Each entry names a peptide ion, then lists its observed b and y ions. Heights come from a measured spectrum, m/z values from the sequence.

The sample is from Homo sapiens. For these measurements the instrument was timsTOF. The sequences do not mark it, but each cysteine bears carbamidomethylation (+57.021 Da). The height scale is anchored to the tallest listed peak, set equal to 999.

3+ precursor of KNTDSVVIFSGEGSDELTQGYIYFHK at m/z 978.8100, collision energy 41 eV
(284.172, 354) = y2,
(431.240, 268) = y3,
(459.220, 999) = b4,
(546.252, 514) = b5,
(574.801, 434) = b11²⁺,
(594.303, 617) = y4,
(639.322, 371) = b12²⁺,
(645.320, 354) = b6,
(667.833, 668) = b13²⁺,
(707.388, 394) = y5,
(711.349, 434) = b14²⁺,
(744.389, 291) = b7,
(833.384, 240) = b16²⁺,
(857.473, 108) = b8,
(870.451, 388) = y6,
(922.429, 291) = y16²⁺,
(927.472, 183) = y7,
(940.450, 377) = b18²⁺,
(1004.541, 497) = b9,
(1032.990, 360) = b20²⁺,
(1039.479, 622) = y18²⁺,
(1055.531, 257) = y8,
(1091.573, 171) = b10,
(1096.021, 417) = y19²⁺,
(1145.555, 348) = y20²⁺,
(1156.579, 285) = y9,
(1252.595, 577) = b23²⁺,
(1394.659, 440) = b25²⁺,
(1513.732, 365) = y12

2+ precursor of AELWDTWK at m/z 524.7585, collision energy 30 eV
(314.171, 363) = b3,
(333.192, 503) = y2,
(434.240, 291) = y3,
(500.250, 204) = b4,
(549.267, 382) = y4,
(735.346, 908) = y5,
(848.430, 999) = y6,
(977.473, 79) = y7

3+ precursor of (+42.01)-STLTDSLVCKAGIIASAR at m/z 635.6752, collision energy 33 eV
(333.188, 999) = y3,
(517.309, 476) = y5,
(673.385, 880) = y13²⁺,
(687.415, 155) = y7,
(758.452, 904) = y8,
(781.422, 761) = y15²⁺,
(888.488, 476) = y17²⁺,
(1046.578, 725) = y10

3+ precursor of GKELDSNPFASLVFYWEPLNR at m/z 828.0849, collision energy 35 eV
(428.250, 508) = b4,
(499.299, 660) = y4,
(628.341, 437) = y5,
(630.317, 616) = b12²⁺,
(679.851, 874) = b13²⁺,
(744.352, 473) = b7,
(753.385, 999) = b14²⁺,
(814.421, 571) = y6,
(977.484, 259) = y7,
(1124.552, 428) = y8,
(1223.621, 250) = y9

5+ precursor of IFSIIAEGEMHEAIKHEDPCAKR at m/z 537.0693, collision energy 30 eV
(261.160, 505) = b2,
(316.171, 393) = y5²⁺,
(348.192, 432) = b3,
(534.282, 342) = y4,
(570.783, 584) = y9²⁺,
(631.334, 999) = y5,
(679.326, 735) = b12²⁺,
(746.361, 213) = y6,
(795.894, 443) = y13²⁺,
(875.404, 517) = y7,
(954.446, 556) = y16²⁺,
(1012.463, 67) = y8,
(1018.967, 707) = y17²⁺,
(1054.486, 550) = y18²⁺,
(1111.028, 522) = y19²⁺,
(1140.558, 163) = y9,
(1324.679, 51) = y11

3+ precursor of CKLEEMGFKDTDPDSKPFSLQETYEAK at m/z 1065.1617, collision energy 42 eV
(510.256, 409) = y4,
(611.304, 999) = y5,
(870.428, 851) = y15²⁺,
(877.374, 738) = b15²⁺,
(941.422, 624) = b16²⁺,
(1068.521, 704) = y9,
(1227.569, 500) = b21²⁺,
(1267.591, 636) = y22²⁺,
(1312.642, 488) = y11,
(1332.113, 897) = y23²⁺

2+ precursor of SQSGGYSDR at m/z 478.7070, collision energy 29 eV
(216.098, 140) = b2,
(290.146, 114) = y2,
(303.130, 98) = b3,
(360.151, 129) = b4,
(377.178, 160) = y3,
(417.173, 69) = b5,
(540.241, 123) = y4,
(580.236, 66) = b6,
(597.263, 146) = y5,
(654.284, 517) = y6,
(741.316, 999) = y7,
(869.375, 32) = y8

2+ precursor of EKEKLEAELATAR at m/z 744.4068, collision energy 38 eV
(347.204, 999) = y3,
(387.187, 714) = b3,
(418.241, 823) = y4,
(515.282, 505) = b4,
(531.325, 527) = y5,
(628.366, 922) = b5,
(660.367, 670) = y6,
(731.405, 988) = y7,
(757.409, 680) = b6,
(828.446, 670) = b7,
(860.447, 560) = y8,
(973.531, 582) = y9,
(1070.573, 461) = b9,
(1101.626, 483) = y10,
(1141.610, 406) = b10,
(1230.669, 494) = y11

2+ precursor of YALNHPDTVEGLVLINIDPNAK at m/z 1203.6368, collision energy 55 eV
(429.246, 999) = y4,
(599.294, 838) = b5,
(771.400, 700) = y7,
(884.484, 494) = y8,
(997.568, 632) = y9,
(1011.489, 459) = b9,
(1140.532, 310) = b10